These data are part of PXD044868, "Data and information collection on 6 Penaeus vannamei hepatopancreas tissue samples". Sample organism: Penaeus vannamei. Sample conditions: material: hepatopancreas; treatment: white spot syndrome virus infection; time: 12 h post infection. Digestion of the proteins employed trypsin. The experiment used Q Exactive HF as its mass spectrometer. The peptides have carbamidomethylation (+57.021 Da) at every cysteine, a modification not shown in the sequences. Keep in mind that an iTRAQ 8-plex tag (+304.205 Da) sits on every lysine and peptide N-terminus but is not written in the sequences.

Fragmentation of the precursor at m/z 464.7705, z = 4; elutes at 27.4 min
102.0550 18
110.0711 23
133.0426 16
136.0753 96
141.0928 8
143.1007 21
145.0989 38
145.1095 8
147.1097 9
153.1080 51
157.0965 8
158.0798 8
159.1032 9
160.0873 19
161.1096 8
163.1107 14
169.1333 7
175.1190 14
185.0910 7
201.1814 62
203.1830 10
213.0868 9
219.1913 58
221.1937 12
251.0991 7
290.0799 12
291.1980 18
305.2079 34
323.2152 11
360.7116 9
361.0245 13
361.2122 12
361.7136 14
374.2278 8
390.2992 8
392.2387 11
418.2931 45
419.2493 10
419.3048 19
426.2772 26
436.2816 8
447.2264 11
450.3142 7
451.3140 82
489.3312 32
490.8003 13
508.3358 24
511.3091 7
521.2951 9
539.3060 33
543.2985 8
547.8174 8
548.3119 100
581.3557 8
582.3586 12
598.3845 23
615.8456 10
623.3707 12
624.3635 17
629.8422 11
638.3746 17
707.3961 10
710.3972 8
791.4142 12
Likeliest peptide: NKEDYFK, probability 0.99
Chemical formula: C64[13C]21H134N19[15N]3O23; Error: -4.2 ppm; Bonds covered: 6 of 6; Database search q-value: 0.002; Protein: Pacifastin heavy chain (C7M84_006786, A0A423TE04); Neutral mass: 1855.053 Da
Fragment assignments: 102.0550 = immonium E, 136.0753 = immonium Y, 305.2079 = intact tag, 419.2493 = b1, 426.2772 = b2(2+), 451.3140 = y1, 490.8003 = b3(2+), 539.3060 = b4-18(2+), 548.3119 = b4(2+), 581.3557 = y2-17, 598.3845 = y2, 629.8422 = b5(2+), 710.3972 = y6-18(2+)